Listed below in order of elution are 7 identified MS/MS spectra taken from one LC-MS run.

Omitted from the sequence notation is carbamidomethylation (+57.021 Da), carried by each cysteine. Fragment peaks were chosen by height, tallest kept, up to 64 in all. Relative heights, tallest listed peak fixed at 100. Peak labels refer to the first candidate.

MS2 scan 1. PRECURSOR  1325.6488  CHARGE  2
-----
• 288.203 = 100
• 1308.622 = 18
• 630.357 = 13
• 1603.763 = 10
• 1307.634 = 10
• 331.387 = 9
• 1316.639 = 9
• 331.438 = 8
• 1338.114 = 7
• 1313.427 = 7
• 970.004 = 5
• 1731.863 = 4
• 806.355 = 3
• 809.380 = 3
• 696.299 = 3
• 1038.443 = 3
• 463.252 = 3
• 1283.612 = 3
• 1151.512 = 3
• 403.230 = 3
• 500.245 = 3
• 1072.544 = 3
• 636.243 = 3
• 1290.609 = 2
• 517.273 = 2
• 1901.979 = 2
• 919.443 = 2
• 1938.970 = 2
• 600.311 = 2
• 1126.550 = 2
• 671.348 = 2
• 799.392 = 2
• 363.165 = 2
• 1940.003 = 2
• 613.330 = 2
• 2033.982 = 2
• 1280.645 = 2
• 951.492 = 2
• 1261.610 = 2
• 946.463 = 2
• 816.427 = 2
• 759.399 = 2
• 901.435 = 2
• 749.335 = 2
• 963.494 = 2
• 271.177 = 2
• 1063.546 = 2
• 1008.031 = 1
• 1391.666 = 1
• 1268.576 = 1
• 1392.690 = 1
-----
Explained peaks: 463.25 [y5]; 600.31 [y6]; 671.35 [y7]; 1603.76 [y15]; 1731.86 [y16]; 1901.98 [y18]; 951.49 [y18^2+]; 1008.03 [y19^2+]; 1072.54 [y20^2+]; 636.24 [b5]; 749.34 [b6]; 806.36 [b7]; 919.44 [b8]; 1063.55 [y20-18^2+]; 901.44 [b8-18]; 2033.98 [b18-17]; 1316.64 [precursor-18^2+]
Peptide: EVYDEIGIKPEEVSYVEAHGTGTK, 0.90
Formula: C117H180N28O42
Order not fixed by the main ion series: E1-D4, P10-E17, G20-K24

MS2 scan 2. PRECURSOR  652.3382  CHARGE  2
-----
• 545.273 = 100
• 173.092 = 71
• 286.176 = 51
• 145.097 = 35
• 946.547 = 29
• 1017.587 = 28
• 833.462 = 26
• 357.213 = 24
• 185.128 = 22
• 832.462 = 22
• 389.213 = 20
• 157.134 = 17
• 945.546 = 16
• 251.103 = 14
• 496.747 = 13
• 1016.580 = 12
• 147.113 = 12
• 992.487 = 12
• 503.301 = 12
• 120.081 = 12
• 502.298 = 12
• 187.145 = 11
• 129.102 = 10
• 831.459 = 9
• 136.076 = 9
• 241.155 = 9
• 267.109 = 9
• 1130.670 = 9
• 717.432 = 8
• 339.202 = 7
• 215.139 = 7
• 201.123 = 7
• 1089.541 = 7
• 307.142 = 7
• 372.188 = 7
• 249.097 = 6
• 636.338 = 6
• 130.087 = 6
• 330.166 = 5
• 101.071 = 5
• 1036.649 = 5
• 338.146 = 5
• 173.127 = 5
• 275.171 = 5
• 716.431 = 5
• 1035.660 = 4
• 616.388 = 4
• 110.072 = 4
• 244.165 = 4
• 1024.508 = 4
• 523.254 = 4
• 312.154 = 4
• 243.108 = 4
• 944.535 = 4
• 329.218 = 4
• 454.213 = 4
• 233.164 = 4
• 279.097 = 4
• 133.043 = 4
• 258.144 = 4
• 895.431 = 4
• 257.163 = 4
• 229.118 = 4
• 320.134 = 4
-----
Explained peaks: 147.11 [y1]; 307.14 [y2]; 454.21 [y3]; 895.43 [y8]; 992.49 [y9]; 496.75 [y9^2+]; 1089.54 [y10]; 545.27 [y10^2+]; 215.14 [b2]; 129.10 [y1-18]; 130.09 [y1-17]; 832.46 [b9-18]; 187.15 [a2]; 523.25 [internal-PPDAAA]; 120.08 [imm(F)]; 133.04 [imm(C(cam))]
Peptide: ITPPDAAAIFCK, 0.99
Formula: C59H94N14O17S
Order not fixed by the main ion series: I1-T2, D5-I9
Another precursor seems to contribute: TALAIDTIINQK (2+), giving 173.09 [b2]; 275.17 [y2]; 286.18 [b3]; 357.21 [b4]; 389.21 [y3]; 502.30 [y4]; 716.43 [y6]; 831.46 [y7]; 944.54 [y8]

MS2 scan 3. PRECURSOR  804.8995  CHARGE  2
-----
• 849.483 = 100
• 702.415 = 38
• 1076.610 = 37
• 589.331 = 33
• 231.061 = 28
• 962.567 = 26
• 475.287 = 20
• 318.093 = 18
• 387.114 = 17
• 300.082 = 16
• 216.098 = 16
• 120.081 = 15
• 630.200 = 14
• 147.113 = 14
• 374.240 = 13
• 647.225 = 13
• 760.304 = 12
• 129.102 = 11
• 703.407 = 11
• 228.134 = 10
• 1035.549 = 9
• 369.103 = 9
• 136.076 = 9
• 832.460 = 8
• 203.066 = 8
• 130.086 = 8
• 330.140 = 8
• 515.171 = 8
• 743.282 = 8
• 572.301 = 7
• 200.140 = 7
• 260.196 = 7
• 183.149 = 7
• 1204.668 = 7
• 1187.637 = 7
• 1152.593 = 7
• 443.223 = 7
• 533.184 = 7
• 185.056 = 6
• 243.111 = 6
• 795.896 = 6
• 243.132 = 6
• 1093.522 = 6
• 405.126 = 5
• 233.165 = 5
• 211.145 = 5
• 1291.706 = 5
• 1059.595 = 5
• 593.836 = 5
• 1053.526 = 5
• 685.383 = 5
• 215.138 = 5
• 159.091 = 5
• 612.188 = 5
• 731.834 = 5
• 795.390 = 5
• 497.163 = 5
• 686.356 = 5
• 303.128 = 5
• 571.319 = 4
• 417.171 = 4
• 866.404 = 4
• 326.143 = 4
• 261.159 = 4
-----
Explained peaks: 147.11 [y1]; 260.20 [y2]; 374.24 [y3]; 475.29 [y4]; 589.33 [y5]; 702.42 [y6]; 849.48 [y7]; 962.57 [y8]; 1076.61 [y9]; 1204.67 [y10]; 1291.71 [y11]; 231.06 [b2]; 318.09 [b3]; 405.13 [b4]; 533.18 [b5]; 647.23 [b6]; 760.30 [b7]; 129.10 [y1-18]; 130.09 [y1-17]; 571.32 [y5-18]; 572.30 [y5-17]; 685.38 [y6-17]; 832.46 [y7-17]; 1187.64 [y10-17]; 593.84 [y10-18^2+]; 300.08 [b3-18]; 387.11 [b4-18]; 515.17 [b5-18]; 630.20 [b6-17]; 743.28 [b7-17]; 203.07 [a2]; 795.90 [precursor-18^2+]; 200.14 [internal-NI-28]; 216.10 [internal-SQ]; 228.13 [internal-NI]; 233.17 [internal-IF-28]; 243.11 [internal-QN]; 261.16 [internal-IF]; 303.13 [internal-SSQ]; 330.14 [internal-SQN]; 417.17 [internal-SSQN]; 443.22 [internal-SQNI]; 120.08 [imm(F)]
Peptide: DDSSQNIFLNTNLK, 0.99
Formula: C68H109N19O26
Order not fixed by the main ion series: none

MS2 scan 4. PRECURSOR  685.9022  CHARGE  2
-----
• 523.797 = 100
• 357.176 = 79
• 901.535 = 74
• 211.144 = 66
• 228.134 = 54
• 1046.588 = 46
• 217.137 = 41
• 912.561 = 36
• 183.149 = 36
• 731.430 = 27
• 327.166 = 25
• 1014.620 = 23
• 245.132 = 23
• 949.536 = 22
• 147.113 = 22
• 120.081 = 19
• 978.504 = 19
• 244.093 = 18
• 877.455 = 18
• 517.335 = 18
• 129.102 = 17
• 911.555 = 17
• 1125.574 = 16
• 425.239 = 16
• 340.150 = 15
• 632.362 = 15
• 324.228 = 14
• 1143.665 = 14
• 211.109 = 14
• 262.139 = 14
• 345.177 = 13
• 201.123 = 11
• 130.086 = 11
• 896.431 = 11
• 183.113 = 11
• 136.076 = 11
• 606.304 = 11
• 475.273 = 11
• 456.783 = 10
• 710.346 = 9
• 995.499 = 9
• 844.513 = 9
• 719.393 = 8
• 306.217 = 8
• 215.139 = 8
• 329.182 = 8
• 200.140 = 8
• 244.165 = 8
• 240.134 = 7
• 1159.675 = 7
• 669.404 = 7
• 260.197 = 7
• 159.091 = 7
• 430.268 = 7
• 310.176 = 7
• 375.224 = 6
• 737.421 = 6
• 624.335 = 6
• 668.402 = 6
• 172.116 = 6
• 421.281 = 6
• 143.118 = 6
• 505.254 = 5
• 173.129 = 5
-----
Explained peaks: 147.11 [y1]; 260.20 [y2]; 517.34 [y5]; 632.36 [y6]; 731.43 [y7]; 844.51 [y8]; 901.54 [y9]; 1014.62 [y10]; 1143.67 [y11]; 228.13 [b2]; 357.18 [b3]; 129.10 [y1-18]; 130.09 [y1-17]; 211.11 [b2-17]; 340.15 [b3-17]; 200.14 [a2]; 329.18 [a3]
Peptide: LNEIGIVDGSILK, 0.90
Formula: C61H107N15O20
Order not fixed by the main ion series: L1-N2, G9-I11

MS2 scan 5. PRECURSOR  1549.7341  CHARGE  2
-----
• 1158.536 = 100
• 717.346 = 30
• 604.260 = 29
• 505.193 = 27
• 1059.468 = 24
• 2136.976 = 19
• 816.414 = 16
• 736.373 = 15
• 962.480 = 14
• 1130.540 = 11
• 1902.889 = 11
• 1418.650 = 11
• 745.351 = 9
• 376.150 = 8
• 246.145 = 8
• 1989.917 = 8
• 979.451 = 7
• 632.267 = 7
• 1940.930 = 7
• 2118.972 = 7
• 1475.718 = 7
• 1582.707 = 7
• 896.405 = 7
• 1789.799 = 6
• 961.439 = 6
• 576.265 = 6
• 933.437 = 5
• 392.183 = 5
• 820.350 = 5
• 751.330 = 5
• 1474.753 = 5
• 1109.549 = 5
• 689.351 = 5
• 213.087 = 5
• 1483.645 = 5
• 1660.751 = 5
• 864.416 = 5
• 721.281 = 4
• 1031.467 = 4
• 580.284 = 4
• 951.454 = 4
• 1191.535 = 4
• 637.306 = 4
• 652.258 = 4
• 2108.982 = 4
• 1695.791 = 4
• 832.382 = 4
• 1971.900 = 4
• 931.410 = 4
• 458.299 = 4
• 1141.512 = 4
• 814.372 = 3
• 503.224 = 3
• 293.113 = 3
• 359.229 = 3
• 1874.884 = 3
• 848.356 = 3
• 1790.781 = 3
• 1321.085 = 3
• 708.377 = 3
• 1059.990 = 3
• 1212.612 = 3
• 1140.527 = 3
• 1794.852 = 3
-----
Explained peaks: 246.15 [y2]; 359.23 [y3]; 458.30 [y4]; 962.48 [y8]; 1109.55 [y9]; 1940.93 [y17]; 580.28 [b5]; 637.31 [b6]; 736.37 [b7]; 896.41 [b8]; 1059.47 [b9]; 1158.54 [b10]; 1418.65 [b12]; 1660.75 [b15]; 1789.80 [b16]; 1902.89 [b17]; 1989.92 [b18]; 2136.98 [b19]; 1321.09 [b23^2+]; 1140.53 [b10-18]; 1141.51 [b10-17]; 1971.90 [b18-18]; 2118.97 [b19-18]; 1059.99 [b19-18^2+]; 708.38 [a7]; 1031.47 [a9]; 1130.54 [a10]; 1874.88 [a17]; 2108.98 [a19]; 213.09 [internal-PD]; 293.11 [internal-YE]; 376.15 [internal-PDY]; 392.18 [internal-YEV]; 503.22 [internal-PYGGQ]; 505.19 [internal-PDYE]; 604.26 [internal-PDYEV]; 632.27 [internal-PYGGQE]; 717.35 [internal-PDYEVL]
Peptide: VQQSHGVCYVPYGGQELSFPDYEVLVQ, 0.99
Formula: C140H204N34O44S
Order not fixed by the main ion series: V1-H5, P11-Y12, G13-Q15, P20-E23, V26-Q27

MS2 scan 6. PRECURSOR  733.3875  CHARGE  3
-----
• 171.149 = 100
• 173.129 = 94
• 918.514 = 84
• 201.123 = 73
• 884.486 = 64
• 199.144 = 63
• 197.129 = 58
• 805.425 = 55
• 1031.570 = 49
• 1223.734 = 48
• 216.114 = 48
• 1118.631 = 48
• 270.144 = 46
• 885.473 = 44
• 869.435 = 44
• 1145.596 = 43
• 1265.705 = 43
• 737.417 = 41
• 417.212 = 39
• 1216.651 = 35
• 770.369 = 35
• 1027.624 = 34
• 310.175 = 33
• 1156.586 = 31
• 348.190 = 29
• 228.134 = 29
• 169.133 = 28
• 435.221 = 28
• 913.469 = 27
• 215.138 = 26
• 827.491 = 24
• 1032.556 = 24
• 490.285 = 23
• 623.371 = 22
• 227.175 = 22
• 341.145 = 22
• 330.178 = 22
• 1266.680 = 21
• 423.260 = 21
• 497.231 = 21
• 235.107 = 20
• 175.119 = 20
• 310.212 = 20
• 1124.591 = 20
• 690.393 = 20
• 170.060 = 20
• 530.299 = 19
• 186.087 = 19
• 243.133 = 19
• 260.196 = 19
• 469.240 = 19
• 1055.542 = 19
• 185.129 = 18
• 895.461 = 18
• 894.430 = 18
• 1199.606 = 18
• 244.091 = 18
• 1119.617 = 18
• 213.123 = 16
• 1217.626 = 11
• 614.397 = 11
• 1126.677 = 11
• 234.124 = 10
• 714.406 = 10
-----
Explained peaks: 310.18 [y2]; 423.26 [y3]; 623.37 [y5]; 737.42 [y6]; 884.49 [y7]; 1145.60 [y9]; 913.47 [y17^2+]; 199.14 [b2]; 770.37 [b9]; 869.44 [b10]; 1199.61 [y10-17]; 171.15 [a2]; 244.09 [internal-GGE]; 341.15 [internal-PGGE]; 497.23 [internal-PGGEGV]
Peptide: VVSSPGGEGVLANFFNSLLYK, 0.99
Formula: C102H156N24O30
Order not fixed by the main ion series: P5-G9, L11-A12, N13-F14, S17-L18, Y20-K21

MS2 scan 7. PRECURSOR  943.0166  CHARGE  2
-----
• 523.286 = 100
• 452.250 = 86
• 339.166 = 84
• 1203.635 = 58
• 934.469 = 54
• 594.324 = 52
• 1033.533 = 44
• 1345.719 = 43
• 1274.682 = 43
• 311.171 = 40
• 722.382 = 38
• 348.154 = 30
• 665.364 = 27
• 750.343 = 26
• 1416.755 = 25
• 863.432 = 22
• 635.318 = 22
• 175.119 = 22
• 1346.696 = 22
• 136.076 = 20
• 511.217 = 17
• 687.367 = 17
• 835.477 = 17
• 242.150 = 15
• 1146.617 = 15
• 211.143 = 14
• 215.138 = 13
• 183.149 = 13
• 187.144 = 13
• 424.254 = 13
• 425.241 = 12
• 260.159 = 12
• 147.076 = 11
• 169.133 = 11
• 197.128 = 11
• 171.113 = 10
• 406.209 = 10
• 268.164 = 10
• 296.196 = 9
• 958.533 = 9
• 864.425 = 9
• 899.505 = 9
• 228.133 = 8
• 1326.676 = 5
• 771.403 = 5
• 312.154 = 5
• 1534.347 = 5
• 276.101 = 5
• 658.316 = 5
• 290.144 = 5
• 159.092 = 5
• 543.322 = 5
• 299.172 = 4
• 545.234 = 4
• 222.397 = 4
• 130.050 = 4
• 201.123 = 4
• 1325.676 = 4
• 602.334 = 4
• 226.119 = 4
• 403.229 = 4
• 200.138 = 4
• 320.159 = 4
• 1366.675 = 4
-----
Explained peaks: 175.12 [y1]; 290.14 [y2]; 403.23 [y3]; 635.32 [y5]; 750.34 [y6]; 863.43 [y7]; 934.47 [y8]; 1033.53 [y9]; 1146.62 [y10]; 1203.64 [y11]; 602.33 [y11^2+]; 1274.68 [y12]; 1345.72 [y13]; 1416.76 [y14]; 339.17 [b4-17]; 452.25 [b5-17]; 523.29 [b6-17]; 594.32 [b7-17]; 665.36 [b8-17]; 722.38 [b9-17]; 835.48 [b10-17]; 171.11 [internal-GL]; 228.13 [internal-AGV]; 242.15 [internal-AGL]
Peptide: QAGVLAAAGLVAIDTMIDR, 0.98
Formula: C81H141N23O26S
Order not fixed by the main ion series: Q1-L5, T15-M16

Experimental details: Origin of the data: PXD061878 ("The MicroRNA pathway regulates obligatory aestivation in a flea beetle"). Taxon: Psylliodes chrysocephalus. The sample: material: whole body, adult females (pool of 4). Digestion: trypsin. The instrument was Q Exactive, and the fragmentation method was HCD.